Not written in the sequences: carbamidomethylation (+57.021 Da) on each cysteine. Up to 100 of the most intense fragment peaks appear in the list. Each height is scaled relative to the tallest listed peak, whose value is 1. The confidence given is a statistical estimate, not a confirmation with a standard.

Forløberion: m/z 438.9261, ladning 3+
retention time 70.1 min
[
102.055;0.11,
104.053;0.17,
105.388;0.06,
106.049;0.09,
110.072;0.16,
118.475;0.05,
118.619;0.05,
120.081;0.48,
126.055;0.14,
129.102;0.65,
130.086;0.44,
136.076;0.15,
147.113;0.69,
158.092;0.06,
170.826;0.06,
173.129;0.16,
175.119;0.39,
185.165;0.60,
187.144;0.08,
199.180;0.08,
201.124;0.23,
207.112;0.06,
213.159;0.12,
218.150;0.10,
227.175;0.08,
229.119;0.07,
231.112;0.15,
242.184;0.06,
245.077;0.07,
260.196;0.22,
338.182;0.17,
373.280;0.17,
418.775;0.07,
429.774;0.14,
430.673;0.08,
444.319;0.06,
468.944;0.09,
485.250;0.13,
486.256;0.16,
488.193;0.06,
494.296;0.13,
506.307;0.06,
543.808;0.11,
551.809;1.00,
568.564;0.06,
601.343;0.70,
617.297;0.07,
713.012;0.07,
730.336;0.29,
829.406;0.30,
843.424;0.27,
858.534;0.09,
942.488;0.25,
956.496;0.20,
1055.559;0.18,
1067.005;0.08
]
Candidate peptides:
* IVDELRTDILK, 99%
Molecular formula: C58H103N15O19; Intensity explained: 55%; Cleavages seen: 7 of 10; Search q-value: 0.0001; From protein: SRP54-type proteins GTP-binding domain-containing protein (AXG93_2675s1060, A0A176VQK1); Organism: Marchantia polymorpha; Measured neutral mass: 1313.756 Da; Order not fixed by the main ion series: L5-D8
Annotated peaks: 102.055 (imm E); 129.102 (y_1-H2O+); 130.086 (y_1-NH3+); 147.113 (y_1+); 185.165 (a_2+); 187.144 (y_3++); 199.180 (int(IL-CO)); 201.124 (int(DI-CO)); 213.159 (b_2+); 227.175 (int(IL)); 229.119 (int(DI)); 242.184 (y_2-H2O+); 245.077 (int(DE)); 260.196 (y_2+); 373.280 (y_3+); 429.774 (y_7++); 494.296 (y_8++); 551.809 (y_9++); 601.343 (y_10++); 858.534 (y_7+); 942.488 (b_8+)

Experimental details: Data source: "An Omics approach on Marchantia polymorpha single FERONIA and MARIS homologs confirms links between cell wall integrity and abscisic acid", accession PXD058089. Material from Marchantia polymorpha was analysed. The sample: run type: fraction series; material: thallus with rhizoids; pooled conditions: Tak-1, Tak-2, Mpfer-1, Mpmri-1; extract: strong cation exchange fractionation; fraction: SCX fraction 8. The peptides result from digestion with trypsin. MS/MS on Q Exactive Plus, fragmentation by HCD.